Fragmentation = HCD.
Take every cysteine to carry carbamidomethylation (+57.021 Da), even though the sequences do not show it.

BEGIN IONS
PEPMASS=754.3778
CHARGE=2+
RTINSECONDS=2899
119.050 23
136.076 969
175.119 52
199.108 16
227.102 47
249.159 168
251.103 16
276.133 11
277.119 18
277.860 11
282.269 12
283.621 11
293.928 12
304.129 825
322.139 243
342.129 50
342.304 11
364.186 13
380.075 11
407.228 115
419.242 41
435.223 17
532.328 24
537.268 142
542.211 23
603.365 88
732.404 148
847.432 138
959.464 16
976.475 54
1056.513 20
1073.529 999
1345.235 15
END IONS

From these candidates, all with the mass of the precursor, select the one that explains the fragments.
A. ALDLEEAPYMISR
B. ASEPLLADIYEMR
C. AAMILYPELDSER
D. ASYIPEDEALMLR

D
How many b and y ions does each candidate match? 1 for A, 1 for B, 1 for C and 11 for D.

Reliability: 99%
Identified fragments: imm(Y) (136.08); y1 (175.12); int(PE-CO) (199.11); int(PE) (227.10); int(SY) (251.10); b3-H2O (304.13); b3 (322.14); int(PED) (342.13); int(SYI) (364.19); a4 (407.23); y3 (419.24); b4 (435.22); y4 (532.33); y9++ (537.27); int(PEDEA) (542.21); y5 (603.37); y6 (732.40); y7 (847.43); y8 (976.48); y9 (1073.53)